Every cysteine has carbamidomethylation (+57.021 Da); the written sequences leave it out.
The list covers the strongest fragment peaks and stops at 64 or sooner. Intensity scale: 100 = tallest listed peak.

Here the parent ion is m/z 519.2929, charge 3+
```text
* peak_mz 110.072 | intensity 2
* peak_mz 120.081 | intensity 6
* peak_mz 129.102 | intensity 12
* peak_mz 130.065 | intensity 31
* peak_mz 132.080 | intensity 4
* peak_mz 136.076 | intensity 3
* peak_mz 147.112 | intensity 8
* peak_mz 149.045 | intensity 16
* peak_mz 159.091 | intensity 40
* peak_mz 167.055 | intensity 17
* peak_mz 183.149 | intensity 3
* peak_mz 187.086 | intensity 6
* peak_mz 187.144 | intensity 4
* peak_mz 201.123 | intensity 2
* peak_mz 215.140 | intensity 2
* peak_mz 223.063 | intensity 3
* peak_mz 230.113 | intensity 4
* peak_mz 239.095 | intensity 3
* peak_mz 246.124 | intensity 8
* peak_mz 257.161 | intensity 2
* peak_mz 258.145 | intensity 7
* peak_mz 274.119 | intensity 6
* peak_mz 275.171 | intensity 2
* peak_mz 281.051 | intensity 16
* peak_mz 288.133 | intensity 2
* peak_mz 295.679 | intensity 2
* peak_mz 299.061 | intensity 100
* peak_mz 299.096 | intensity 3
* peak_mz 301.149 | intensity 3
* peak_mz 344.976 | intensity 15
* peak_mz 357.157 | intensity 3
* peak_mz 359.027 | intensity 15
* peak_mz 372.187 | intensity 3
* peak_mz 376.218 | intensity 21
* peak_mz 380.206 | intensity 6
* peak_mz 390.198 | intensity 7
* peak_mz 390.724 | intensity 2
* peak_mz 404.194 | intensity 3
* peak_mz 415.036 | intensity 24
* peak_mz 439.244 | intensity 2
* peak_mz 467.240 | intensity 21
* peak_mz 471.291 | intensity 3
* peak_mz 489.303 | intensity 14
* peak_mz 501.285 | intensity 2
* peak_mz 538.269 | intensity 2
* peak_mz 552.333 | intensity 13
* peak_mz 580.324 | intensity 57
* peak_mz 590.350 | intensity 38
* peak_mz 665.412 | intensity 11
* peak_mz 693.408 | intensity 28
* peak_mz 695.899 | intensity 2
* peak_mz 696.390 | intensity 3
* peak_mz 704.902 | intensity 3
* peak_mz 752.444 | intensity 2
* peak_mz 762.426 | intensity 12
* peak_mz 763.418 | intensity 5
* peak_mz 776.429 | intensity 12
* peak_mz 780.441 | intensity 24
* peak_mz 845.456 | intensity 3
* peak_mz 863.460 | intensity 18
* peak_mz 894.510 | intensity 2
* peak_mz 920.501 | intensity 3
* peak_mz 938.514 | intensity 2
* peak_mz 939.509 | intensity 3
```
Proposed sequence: RYFLLSWTLTQK, very high
Modifications: none
Elemental formula: C75H114N18O18
Monoisotopic mass: 1554.8558 Da
Precursor error: +0.7 ppm
Bonds covered: 9 of 11
Observed mass: 1554.857 Da
Interpreted peaks: 147.11 [y1] | 275.17 [y2] | 376.22 [y3] | 489.30 [y4] | 590.35 [y5] | 295.68 [y5^2+] | 776.43 [y6] | 863.46 [y7] | 467.24 [b3] | 580.32 [b4] | 693.41 [b5] | 780.44 [b6] | 390.72 [b6^2+] | 129.10 [y1-18] | 257.16 [y2-18] | 258.15 [y2-17] | 471.29 [y4-18] | 380.21 [y6-17^2+] | 845.46 [y7-18] | 762.43 [b6-18] | 763.42 [b6-17] | 439.24 [a3] | 552.33 [a4] | 665.41 [a5] | 752.44 [a6] | 187.14 [internal TL-28] | 201.12 [internal LS] | 215.14 [internal TL] | 230.11 [internal TQ] | 246.12 [internal SW-28] | 274.12 [internal SW] | 288.13 [internal WT] | 120.08 [imm(F)] | 136.08 [imm(Y)] | 159.09 [imm(W)]

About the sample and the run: Proteins were proteolysed with trypsin. Source instrument: Q Exactive Plus.